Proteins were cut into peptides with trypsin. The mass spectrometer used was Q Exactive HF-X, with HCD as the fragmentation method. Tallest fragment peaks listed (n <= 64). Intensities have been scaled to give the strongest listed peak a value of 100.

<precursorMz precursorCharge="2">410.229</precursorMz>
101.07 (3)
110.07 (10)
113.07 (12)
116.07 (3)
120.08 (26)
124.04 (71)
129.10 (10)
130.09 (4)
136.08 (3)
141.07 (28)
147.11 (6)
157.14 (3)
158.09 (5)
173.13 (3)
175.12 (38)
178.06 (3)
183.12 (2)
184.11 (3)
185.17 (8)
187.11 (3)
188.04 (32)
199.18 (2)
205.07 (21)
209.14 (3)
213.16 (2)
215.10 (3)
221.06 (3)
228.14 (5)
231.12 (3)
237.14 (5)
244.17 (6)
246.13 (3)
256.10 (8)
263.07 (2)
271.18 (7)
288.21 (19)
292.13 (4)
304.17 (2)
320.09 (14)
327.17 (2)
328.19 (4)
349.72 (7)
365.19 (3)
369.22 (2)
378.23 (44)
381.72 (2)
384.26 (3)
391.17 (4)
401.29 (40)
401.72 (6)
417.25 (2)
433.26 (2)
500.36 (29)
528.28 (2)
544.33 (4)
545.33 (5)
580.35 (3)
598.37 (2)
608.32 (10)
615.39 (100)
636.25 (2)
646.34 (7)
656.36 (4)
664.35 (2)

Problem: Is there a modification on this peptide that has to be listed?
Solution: Yes, report oxidation on M2.

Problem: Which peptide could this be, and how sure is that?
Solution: GM[+15.9949]DVILR - 0.99

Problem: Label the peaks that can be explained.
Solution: {"b2-CH4SO": 141.07, "y1-NH3": 158.09, "y1": 175.12, "VI-CO internal": 185.17, "DV-CO internal": 187.11, "b2": 205.07, "VI internal": 213.16, "DV internal": 215.10, "b3-CH4SO": 256.10, "M[+15.9949]D internal": 263.07, "y2-NH3": 271.18, "y2": 288.21, "b3": 320.09, "DVI internal": 328.19, "y6-CH4SO 2+": 349.72, "prec-CH4SO 2+": 378.23, "y6 2+": 381.72, "y3-NH3": 384.26, "y3": 401.29, "prec-NH3 2+": 401.72, "y4": 500.36, "y5-NH3": 598.37, "y5": 615.39}

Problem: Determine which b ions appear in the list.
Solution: b2 and b3.

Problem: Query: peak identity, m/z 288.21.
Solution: The m/z 288.21 peak is y2, meaning the last 2 residues (LR), charge 1+.

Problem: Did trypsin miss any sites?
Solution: There are none.